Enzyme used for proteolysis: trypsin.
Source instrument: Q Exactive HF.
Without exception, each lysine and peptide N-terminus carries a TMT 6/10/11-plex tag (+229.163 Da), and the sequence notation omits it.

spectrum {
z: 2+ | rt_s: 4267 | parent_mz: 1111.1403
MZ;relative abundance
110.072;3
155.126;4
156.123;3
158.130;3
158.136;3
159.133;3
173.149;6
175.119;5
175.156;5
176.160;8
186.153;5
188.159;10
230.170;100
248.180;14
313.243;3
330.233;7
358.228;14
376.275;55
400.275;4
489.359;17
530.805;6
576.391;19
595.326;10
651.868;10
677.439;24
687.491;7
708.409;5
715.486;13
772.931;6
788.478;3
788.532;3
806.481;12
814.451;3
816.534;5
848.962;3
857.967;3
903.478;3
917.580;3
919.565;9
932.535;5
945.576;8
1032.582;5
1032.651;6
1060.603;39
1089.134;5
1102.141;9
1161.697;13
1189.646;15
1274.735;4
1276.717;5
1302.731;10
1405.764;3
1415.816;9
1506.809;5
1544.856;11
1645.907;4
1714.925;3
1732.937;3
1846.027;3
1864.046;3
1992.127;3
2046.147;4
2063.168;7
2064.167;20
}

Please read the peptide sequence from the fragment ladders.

The precursor at m/z 1111.1403 with charge 2+ has a neutral mass of 2220.266 Da.

y series (read from the C-terminus; start 19.018, water plus a proton):
y1 376.275: +357.257 = K(+229.16)
y2 489.359: +113.084 = L/I
y3 576.391: +87.032 = S
y4 677.439: +101.048 = T
y5 806.481: +129.042 = E
y6 919.565: +113.084 = L/I
y7 1032.651: +113.086 = L/I
y8 1161.697: +129.046 = E
y9 1276.717: +115.020 = D
y10 1405.764: +129.047 = E
y11 1506.809: +101.045 = T
Spacing between the final y ion and MH+: 714.46 = a gap that fits K(+229.16) + Q, after taking off the terminal +229.16 (order open)

Beginning at a proton (1.007), read the b ions from the N-terminus:
b1 358.228: +357.221 = Q with the terminal +229.16
b2 715.486: +357.258 = K(+229.16)
b3 816.534: +101.048 = T
b4 945.576: +129.042 = E
b5 1060.603: +115.027 = D
b6 1189.646: +129.043 = E
b7 1302.731: +113.085 = L/I
b8 1415.816: +113.085 = L/I
b9 1544.856: +129.040 = E
b10 1645.907: +101.051 = T
b11 1732.937: +87.030 = S
b12 1846.027: +113.090 = L/I
The last b ion falls 357.24 short of MH+ minus water, which corresponds to K(+229.16)

QKTEDELLETSLK is the matched peptide, and its calculated mass is 2220.282 Da. These steps cannot tell L from I.

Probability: 99%
Fragment matches:
| m/z | ion |
|---|---|
| 230.170 | whole tag |
| 330.233 | a1 |
| 358.228 | b1 |
| 376.275 | y1 |
| 489.359 | y2 |
| 576.391 | y3 |
| 595.326 | b6 2+ |
| 651.868 | b7 2+ |
| 677.439 | y4 |
| 687.491 | a2 |
| 708.409 | b8 2+ |
| 715.486 | b2 |
| 772.931 | b9 2+ |
| 788.478 | y5-H2O |
| 788.532 | a3 |
| 806.481 | y5 |
| 814.451 | b10-H2O 2+ |
| 816.534 | b3 |
| 857.967 | b11-H2O 2+ |
| 917.580 | a4 |
| 919.565 | y6 |
| 932.535 | y12 2+ |
| 945.576 | b4 |
| 1032.651 | y7 |
| 1060.603 | b5 |
| 1102.141 | p-H2O 2+ |
| 1161.697 | y8 |
| 1189.646 | b6 |
| 1274.735 | a7 |
| 1276.717 | y9 |
| 1302.731 | b7 |
| 1405.764 | y10 |
| 1415.816 | b8 |
| 1506.809 | y11 |
| 1544.856 | b9 |
| 1645.907 | b10 |
| 1714.925 | b11-H2O |
| 1732.937 | b11 |
| 1846.027 | b12 |